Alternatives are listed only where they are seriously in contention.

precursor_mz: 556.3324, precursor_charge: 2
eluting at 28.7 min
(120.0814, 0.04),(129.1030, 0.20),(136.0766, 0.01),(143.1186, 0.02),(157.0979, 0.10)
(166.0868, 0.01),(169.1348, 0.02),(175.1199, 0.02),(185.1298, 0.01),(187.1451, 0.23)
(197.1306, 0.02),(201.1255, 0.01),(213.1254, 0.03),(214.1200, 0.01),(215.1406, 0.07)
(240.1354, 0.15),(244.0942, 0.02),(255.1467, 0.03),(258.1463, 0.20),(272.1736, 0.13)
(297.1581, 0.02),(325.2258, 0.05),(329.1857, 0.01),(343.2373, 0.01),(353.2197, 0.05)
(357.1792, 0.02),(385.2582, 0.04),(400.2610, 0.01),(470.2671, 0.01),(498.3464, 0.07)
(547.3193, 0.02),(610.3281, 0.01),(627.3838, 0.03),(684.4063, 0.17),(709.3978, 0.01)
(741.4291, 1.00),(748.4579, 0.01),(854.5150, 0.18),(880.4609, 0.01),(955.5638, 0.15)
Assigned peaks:
| m/z | ion |
|---|---|
| 175.1199 | y1 +R |
| 272.1736 | y2 +P |
| 385.2582 | y3 +I |
| 498.3464 | y4 +L |
| 627.3838 | y5 +E |
| 684.4063 | y6 +G |
| 741.4291 | y7 +G |
| 854.5150 | y8 +I |
| 955.5638 | y9 +T |
| 157.0979 | b2 +GV |
| 258.1463 | b3 +T |
| 255.1467 | y2-17 |
| 240.1354 | b3-18 |
| 353.2197 | b4-18 |
| 709.3978 | b8-18 |
| 129.1030 | a2 |
| 547.3193 | prec-18^2 |
| 187.1451 | int(TI-28) |
| 197.1306 | int(TI-18) |
| 201.1255 | int(VT) |
| 215.1406 | int(TI) |
| 244.0942 | int(GGE) |
| 329.1857 | int(TIGG) |
| 357.1792 | int(IGGE) |
Best candidate: GVTIGGELIPR - firm
Calculated mass: 1110.6397 Da
Bond coverage: 9 of 10
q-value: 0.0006
Protein match: 3-phosphoshikimate 1-carboxyvinyltransferase (aroA, A0A1M6HH97)
Position in protein: 303-313
Measured neutral mass: 1110.650 Da
Residues the ladder does not order: G1-V2

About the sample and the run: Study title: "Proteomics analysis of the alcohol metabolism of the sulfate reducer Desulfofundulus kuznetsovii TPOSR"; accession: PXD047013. The sample comes from Desulfofundulus sp. TPOSR. Sample conditions: strain: TPOSR (DSM 110707); genome: GCF_011393055.1; material: cells; treatment: methanol (20 mM) as electron donor; time: mid-exponential phase. Enzyme: trypsin. Fragmentation was carried out by HCD, with Orbitrap Exploris 480 as the instrument.